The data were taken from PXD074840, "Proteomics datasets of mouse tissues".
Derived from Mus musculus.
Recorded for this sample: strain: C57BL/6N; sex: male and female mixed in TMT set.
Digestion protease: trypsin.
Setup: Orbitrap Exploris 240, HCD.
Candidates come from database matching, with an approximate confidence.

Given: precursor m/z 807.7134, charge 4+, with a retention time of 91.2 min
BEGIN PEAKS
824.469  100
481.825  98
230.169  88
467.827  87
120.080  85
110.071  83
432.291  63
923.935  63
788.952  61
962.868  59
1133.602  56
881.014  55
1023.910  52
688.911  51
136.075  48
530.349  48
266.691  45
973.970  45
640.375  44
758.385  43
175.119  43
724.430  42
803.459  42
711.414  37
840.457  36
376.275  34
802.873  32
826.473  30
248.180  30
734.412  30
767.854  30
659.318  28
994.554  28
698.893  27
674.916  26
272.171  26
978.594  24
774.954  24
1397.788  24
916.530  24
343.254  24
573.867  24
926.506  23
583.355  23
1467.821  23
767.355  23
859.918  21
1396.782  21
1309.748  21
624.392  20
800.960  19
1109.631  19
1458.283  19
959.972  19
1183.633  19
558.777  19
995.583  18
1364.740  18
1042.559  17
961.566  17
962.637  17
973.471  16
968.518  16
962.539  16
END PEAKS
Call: (tmt)-IYK(tmt)VPSTEAEALASSLMGLFEK(tmt)R
Confidence: high, 99%
Mods: a TMT 6/10/11-plex tag on the N-terminus, a TMT 6/10/11-plex tag on K3 and a TMT 6/10/11-plex tag on K22
Chemical formula: C138[13C]12H246N31[15N]3O41S
Monoisotopic mass: 3226.8244 Da
Explained intensity: 57%
Cleavages seen: 17 of 22
Source protein: Rab GDP dissociation inhibitor beta (Gdi2, Q61598)
Location: 116-138
Organism: Mus musculus
Neutral mass: 3226.824 Da
Order not fixed by the main ion series: Y2-K3, S15-L16, G18-E21
Peak assignments: 120.080: F immonium, 136.075: Y immonium, 175.119: y1, 230.169: whole tag, 266.691: y2^2, 343.254: b1, 432.291: b3^2, 481.825: b4^2, 530.349: b5^2, 573.867: b6^2, 624.392: b7^2, 688.911: b8^2, 698.893: y10^2, 724.430: b9^2, 734.412: y11^2, 788.952: b10^2, 803.459: p-17^4, 824.469: b11^2, 826.473: y13^2, 881.014: b12^2, 916.530: b13^2, 926.506: y15^2, 961.566: y6-17, 962.539: y22^3, 962.637: b4, 978.594: y6, 994.554: b15-18^2, 1109.631: y7, 1133.602: y19^2, 1309.748: y9, 1396.782: y10, 1397.788: y10+i, 1467.821: y11